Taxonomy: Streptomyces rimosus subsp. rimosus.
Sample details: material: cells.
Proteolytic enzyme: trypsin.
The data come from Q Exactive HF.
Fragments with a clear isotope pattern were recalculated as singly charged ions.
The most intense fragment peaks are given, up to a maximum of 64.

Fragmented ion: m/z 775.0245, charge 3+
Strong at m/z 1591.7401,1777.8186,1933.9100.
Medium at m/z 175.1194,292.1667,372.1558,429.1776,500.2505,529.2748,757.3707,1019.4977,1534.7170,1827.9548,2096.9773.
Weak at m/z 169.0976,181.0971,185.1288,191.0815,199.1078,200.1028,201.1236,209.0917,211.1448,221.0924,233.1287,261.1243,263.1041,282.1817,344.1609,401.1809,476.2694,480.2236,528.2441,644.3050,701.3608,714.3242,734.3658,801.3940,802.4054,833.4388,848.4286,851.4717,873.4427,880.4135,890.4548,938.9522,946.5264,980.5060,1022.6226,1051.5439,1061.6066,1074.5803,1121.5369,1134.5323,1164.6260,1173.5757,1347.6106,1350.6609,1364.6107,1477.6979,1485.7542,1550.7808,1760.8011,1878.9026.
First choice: EPYGVWGGLTEDEREELMGR [very high]
Monoisotopic mass: 2322.0587 Da; Error: -3.0 ppm; Bonds covered: 13 of 19; Observed mass: 2322.052 Da
Ion assignments:
ion	m/z
y1	175.1194
a2	199.1078
b2-18	209.0917
YG internal	221.0924
PY-28 internal	233.1287
PY internal	261.1243
b3-18	372.1558
DER internal	401.1809
b4-18	429.1776
y4	476.2694
b5-18	528.2441
b6-18	714.3242
y15-18^2	880.4135
y7	890.4548
y16^2	938.9522
y8	1019.4977
y9	1134.5323
y11	1364.6107
y12	1477.6979
y13	1534.7170
y14	1591.7401
y15-17	1760.8011
y15	1777.8186
y17	1933.9100
y18	2096.9773